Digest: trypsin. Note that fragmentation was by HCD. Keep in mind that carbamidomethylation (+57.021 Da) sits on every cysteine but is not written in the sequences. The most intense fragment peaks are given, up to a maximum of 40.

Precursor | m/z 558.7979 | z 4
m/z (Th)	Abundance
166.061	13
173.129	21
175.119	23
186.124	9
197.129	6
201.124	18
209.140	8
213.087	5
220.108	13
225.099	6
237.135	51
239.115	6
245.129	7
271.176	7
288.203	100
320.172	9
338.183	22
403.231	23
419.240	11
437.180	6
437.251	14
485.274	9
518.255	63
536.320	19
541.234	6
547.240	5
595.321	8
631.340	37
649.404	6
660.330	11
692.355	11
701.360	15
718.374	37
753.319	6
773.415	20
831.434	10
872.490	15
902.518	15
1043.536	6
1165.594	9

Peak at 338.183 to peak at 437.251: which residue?
The step is 99.068; valine (V) has residue mass 99.068 and matches it.

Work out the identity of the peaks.
y1+ +R: 175.119
y2+ +L: 288.203
y3+ +D: 403.231
y4+ +D: 518.255
y5+ +L: 631.340
y6+ +S: 718.374
y9+ +PDI: 1043.536
b2+ +VH: 237.135
b3+ +T: 338.183
b4+ +V: 437.251
b5+ +V: 536.320
b6+ +I: 649.404
b11++: 595.321
b13++ +PD: 701.360
y2-NH3+: 271.176
b3-H2O+: 320.172
b13-H2O++: 692.355
a2+: 209.140
int. TV-CO: 173.129
int. TV: 201.124
int. PD: 213.087
int. HS: 225.099
int. HT: 239.115
int. HSPD: 437.180

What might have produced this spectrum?
VHTVVISTQHSPDISLDDLR, very strong, 99%

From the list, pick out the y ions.
y1, y2, y3, y4, y5, y6 and y9.

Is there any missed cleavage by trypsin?
No missed cleavages.

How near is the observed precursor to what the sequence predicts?
The computed m/z is 558.7959; the error is therefore +3.5 ppm.

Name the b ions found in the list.
b2, b3, b4, b5, b6, b11 and b13.